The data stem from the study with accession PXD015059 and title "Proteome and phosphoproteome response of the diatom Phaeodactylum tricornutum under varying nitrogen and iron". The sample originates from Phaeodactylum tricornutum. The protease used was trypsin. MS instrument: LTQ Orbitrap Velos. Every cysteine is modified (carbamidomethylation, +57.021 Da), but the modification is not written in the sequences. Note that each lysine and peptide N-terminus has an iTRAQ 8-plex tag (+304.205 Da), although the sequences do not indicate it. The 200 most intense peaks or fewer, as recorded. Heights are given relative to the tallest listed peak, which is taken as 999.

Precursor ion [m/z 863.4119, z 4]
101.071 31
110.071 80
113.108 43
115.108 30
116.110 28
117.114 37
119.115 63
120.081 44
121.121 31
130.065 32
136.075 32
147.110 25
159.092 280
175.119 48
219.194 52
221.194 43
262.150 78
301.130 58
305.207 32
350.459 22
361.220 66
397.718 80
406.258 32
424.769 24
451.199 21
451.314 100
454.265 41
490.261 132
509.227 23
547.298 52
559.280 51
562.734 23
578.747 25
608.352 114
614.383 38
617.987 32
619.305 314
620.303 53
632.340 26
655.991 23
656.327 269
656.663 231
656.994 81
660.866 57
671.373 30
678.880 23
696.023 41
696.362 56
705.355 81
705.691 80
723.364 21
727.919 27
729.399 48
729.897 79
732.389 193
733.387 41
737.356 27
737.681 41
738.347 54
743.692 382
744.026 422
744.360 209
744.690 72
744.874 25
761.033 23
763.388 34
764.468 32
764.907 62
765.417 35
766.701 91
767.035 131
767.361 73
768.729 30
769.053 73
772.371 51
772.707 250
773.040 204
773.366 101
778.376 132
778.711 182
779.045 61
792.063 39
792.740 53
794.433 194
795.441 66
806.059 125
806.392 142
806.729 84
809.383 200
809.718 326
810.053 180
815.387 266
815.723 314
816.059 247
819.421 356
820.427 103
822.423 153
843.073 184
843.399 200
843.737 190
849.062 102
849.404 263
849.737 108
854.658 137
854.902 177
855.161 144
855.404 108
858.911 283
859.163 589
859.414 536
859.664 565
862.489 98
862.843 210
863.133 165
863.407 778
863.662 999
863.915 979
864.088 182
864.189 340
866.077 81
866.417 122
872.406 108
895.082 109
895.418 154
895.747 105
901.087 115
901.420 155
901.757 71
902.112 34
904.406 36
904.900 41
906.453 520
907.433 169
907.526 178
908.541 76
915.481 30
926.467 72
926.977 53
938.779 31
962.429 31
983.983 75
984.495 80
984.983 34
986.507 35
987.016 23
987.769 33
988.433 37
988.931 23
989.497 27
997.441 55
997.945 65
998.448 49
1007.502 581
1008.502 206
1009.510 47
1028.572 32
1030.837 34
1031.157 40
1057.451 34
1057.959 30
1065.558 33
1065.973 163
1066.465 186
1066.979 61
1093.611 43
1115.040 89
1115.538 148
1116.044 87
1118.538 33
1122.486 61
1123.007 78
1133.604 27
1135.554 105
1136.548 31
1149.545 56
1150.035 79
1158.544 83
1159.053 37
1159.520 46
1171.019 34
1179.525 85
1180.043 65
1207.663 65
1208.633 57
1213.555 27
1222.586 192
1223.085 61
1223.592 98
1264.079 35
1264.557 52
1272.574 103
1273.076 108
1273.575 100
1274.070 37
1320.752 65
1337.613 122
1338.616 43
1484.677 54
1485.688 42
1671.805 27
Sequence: TTTWIWNLHADAHDFDSQTSSLEEVSR - 99%
PTMs: only the fixed ones
Chemical formula: C144[13C]7H224N41[15N]O51
Calculated mass: 3449.6431 Da
Share of listed intensity explained: 54%
Backbone bonds with an ion: 24 of 26
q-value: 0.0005
Species: Phaeodactylum tricornutum
Neutral mass: 3449.618 Da
Order not shown by the fragments: A12-H13
Interpreted peaks: imm. Q at 101.071 | imm. H at 110.071 | reporter at 113.108 | reporter at 115.108 | reporter at 116.110 | reporter at 117.114 | reporter at 119.115 | reporter at 121.121 | imm. W at 159.092 | y1 at 175.119 | y2 at 262.150 | internal WN at 301.130 | y3 at 361.220 | b1 at 406.258 | y4 at 490.261 | y10-H2O++ at 559.280 | b3 at 608.352 | b13+++ at 617.987 | y5 at 619.305 | y5 iso1 at 620.303 | b14+++ at 656.327 | b14+++ iso1 at 656.663 | b14+++ iso2 at 656.994 | b15+++ at 705.355 | b15+++ iso1 at 705.691 | b9++ at 729.399 | b9++ iso1 at 729.897 | y6 at 732.389 | y6 iso1 at 733.387 | b16+++ at 743.692 | b16+++ iso1 at 744.026 | b16+++ iso2 at 744.360 | b16+++ iso3 at 744.690 | b10++ at 764.907 | b17+++ at 772.707 | b17+++ iso1 at 773.040 | b4 at 794.433 | b4 iso1 at 795.441 | b18+++ at 815.387 | b18+++ iso1 at 815.723 | b18+++ iso2 at 816.059 | y7 at 819.421 | y7 iso1 at 820.427 | b11++ at 822.423 | b19+++ at 849.062 | b19+++ iso1 at 849.404 | b19+++ iso2 at 849.737 | p-H2O++++ at 858.911 | p-NH3++++ at 859.163 | p-NH3++++ iso1 at 859.414 | p-NH3++++ iso2 at 859.664 | y16++ at 904.406 | y16++ iso1 at 904.900 | y8 at 906.453 | b5 at 907.526 | b13++ at 926.467 | b13++ iso1 at 926.977 | b14++ at 983.983 | y18-H2O++ at 988.433 | y18-H2O++ iso1 at 988.931 | y9-H2O at 989.497 | y18++ at 997.441 | y18++ iso1 at 997.945 | y18++ iso2 at 998.448 | y9 at 1007.502 | y9 iso1 at 1008.502 | y9 iso2 at 1009.510 | b24+++ at 1030.837 | y19-NH3++ at 1057.451 | y19-NH3++ iso1 at 1057.959 | y19++ at 1065.973 | b6 at 1093.611 | b16++ at 1115.040 | b16++ iso1 at 1115.538 | b16++ iso2 at 1116.044 | y10-NH3 at 1118.538 | y10 at 1135.554 | y10 iso1 at 1136.548 | b17-H2O++ at 1149.545 | b17++ at 1158.544 | b17++ iso1 at 1159.053 | y21-NH3++ at 1171.019 | y21++ at 1179.525 | b7 at 1207.663 | b18-H2O++ at 1213.555 | y11 at 1222.586 | y11 iso1 at 1223.592 | b19-H2O++ at 1264.079 | y22++ at 1272.574 | y22++ iso1 at 1273.076 | y22++ iso2 at 1273.575 | y22++ iso3 at 1274.070 | y12 at 1337.613 | y12 iso1 at 1338.616 | y13 at 1484.677 | y13 iso1 at 1485.688